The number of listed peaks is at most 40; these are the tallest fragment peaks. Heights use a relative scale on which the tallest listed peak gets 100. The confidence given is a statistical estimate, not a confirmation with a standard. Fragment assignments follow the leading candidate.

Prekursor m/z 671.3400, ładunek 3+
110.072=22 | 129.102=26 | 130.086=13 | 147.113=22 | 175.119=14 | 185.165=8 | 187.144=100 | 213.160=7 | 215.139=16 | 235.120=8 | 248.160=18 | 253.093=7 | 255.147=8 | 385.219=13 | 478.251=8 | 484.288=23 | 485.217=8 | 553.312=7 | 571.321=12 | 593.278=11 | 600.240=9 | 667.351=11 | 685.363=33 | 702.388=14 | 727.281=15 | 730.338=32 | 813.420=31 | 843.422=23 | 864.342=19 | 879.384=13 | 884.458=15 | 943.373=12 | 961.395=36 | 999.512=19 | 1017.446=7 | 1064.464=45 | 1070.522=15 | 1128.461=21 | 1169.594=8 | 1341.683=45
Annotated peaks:
y1 147.113
y2 248.160
y4 478.251
y5 593.278
y6 730.338
y7 843.422
y9 999.512
b3 385.219
b4 484.288
b5 571.321
b6 685.363
b7 813.420
b8 884.458
b10 1070.522
b11 1169.594
y1-H2O 129.102
y1-NH3 130.086
b5-H2O 553.312
b6-H2O 667.351
int(VL-CO) 185.165
int(VL) 213.160
int(HD) 253.093
imm(H) 110.072
Shortlist: {"RVEVSNQAEGVLHDTETK": "confident, 99%"}
Elemental formula: C83H138N26O32
Calculated monoisotopic mass: 2010.9970 Da
Intensity explained: 50%
Bond coverage: 14 of 17
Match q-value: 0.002
Observed mass: 2010.998 Da
Stretches of unproven order: R1-E3, T15-E16

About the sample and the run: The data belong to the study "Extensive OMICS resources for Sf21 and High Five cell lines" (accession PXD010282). Species listed for the study: Spodoptera frugiperda and Trichoplusia ni. Sample conditions: strain: Sf21; material: cells; extract: tryptic peptides, high pH reversed-phase prefractionated; method: MaxQuant Andromeda peak list, HCD FTMS. Proteins were proteolysed with trypsin. Fragment peaks have been charge-reduced to 1+ wherever their charge could be determined.